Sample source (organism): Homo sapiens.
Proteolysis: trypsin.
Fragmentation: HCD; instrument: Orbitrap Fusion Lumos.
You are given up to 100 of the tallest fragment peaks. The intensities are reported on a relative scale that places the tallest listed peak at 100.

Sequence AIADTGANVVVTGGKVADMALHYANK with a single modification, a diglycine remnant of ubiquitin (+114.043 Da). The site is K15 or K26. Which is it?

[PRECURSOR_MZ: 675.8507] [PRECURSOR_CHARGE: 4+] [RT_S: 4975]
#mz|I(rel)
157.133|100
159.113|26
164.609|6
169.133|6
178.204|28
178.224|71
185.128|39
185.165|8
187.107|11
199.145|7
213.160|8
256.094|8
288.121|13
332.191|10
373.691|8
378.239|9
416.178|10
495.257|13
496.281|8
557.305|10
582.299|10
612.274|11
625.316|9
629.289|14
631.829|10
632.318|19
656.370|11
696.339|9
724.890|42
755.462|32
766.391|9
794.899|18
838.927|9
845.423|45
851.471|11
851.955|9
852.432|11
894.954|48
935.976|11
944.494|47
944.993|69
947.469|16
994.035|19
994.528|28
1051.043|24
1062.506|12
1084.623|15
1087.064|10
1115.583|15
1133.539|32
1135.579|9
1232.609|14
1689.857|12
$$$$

Agreement with y5 at 632.318, y8 at 947.469 and y10 at 1133.539 is found for K15 but not for K26. It sits on K15: AIADTGANVVVTGGK[+114.0429]VADMALHYANK.

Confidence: firm
What each peak is: 157.133 (a2), 944.993 (y17²⁺ iso1), 894.954 (y16²⁺), 944.494 (y17²⁺), 845.423 (y15²⁺), 185.128 (b2), 1133.539 (y10), 994.528 (b11-NH3), 1051.043 (y19²⁺), 994.035 (y18²⁺), 632.318 (y5), 794.899 (y14²⁺), 947.469 (y8), 1232.609 (y11), 495.257 (y4), 288.121 (internal ADT), 1689.857 (y15), 1062.506 (y9), 935.976 (y17-NH3²⁺), 332.191 (y3), 582.299 (b7-H2O), 696.339 (b8-H2O), 766.391 (y13²⁺), 199.145 (internal VV)